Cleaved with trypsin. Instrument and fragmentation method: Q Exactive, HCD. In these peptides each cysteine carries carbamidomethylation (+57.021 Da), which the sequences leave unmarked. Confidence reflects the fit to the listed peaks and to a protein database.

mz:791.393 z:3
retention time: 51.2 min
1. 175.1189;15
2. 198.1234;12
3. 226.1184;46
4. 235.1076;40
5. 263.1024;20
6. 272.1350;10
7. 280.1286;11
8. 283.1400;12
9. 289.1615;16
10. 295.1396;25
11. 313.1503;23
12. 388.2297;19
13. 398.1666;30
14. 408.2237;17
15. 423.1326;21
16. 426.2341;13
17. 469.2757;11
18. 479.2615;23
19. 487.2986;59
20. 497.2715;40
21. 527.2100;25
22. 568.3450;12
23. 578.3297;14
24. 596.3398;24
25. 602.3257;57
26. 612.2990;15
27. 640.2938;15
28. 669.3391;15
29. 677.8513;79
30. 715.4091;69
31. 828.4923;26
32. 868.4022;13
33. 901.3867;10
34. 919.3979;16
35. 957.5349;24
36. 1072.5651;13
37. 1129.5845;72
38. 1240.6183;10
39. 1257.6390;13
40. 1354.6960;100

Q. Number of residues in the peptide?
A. Residue count: 22.

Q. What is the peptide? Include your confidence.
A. DFCPGGTLAVPQGDEIIDVVNR (high, 99%)

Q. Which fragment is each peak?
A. 175.12 = y1 | 198.12 = PQ-CO internal | 226.12 = PQ internal | 235.11 = a2 | 263.10 = b2 | 272.14 = y2-NH3 | 283.14 = PQG internal | 289.16 = y2 | 313.15 = PGGT internal | 388.23 = y3 | 398.17 = PQGD internal | 423.13 = b3 | 426.23 = PGGTL internal | 487.30 = y4 | 497.27 = PGGTLA internal | 527.21 = PQGDE internal | 602.33 = y5 | 640.29 = PQGDEI internal | 669.34 = y12-NH3^2 | 677.85 = y12^2 | 715.41 = y6 | 828.49 = y7 | 901.39 = b9-H2O | 919.40 = b9 | 957.53 = y8 | 1072.57 = y9 | 1129.58 = y10 | 1240.62 = y11-NH3 | 1257.64 = y11 | 1354.70 = y12

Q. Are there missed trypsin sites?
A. Missed cleavages: none.

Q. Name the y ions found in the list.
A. y1, y2, y3, y4, y5, y6, y7, y8, y9, y10, y11 and y12.

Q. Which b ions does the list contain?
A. b2, b3 and b9.